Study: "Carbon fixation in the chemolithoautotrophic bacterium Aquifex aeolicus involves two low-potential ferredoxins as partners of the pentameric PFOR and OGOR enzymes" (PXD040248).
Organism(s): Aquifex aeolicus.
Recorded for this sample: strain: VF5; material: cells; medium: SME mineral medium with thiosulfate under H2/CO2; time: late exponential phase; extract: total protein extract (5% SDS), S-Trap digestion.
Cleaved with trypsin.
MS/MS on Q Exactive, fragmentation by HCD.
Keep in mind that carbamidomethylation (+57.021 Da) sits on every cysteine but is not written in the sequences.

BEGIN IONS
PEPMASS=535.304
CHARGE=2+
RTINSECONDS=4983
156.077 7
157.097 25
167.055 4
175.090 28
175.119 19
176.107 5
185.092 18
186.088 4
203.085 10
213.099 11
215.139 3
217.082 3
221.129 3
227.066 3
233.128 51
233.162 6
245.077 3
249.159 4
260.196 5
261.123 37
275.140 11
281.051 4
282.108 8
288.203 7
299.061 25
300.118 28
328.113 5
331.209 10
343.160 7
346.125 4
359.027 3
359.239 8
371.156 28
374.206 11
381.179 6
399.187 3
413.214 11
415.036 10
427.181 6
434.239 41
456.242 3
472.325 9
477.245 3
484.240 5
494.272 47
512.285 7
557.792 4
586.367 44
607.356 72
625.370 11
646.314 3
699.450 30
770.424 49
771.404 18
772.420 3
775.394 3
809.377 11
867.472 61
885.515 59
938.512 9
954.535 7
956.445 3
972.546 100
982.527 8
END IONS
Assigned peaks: 157.097: a2+ | 175.119: y1+ | 185.092: b2+ | 282.108: b3-H2O+ | 288.203: y2+ | 300.118: b3+ | 343.160: a4+ | 359.239: y3+ | 371.156: b4+ | 456.242: a5+ | 472.325: y4+ | 484.240: b5+ | 586.367: y5+ | 699.450: y6+ | 885.515: y8+ | 954.535: y9-H2O+ | 972.546: y9+
Sequences that fit:
- PSDAINLALR (almost certain)
Modified residues: none | Monoisotopic mass: 1068.5928 Da | Intensity explained: 38% | Bond coverage: 9 of 9 | Protein match: BFN domain-containing protein (aq_283, O66637) | Residues: 108-117 | Protein's organism: Aquifex aeolicus | Precursor neutral mass: 1068.593 Da | Order taken from the database: none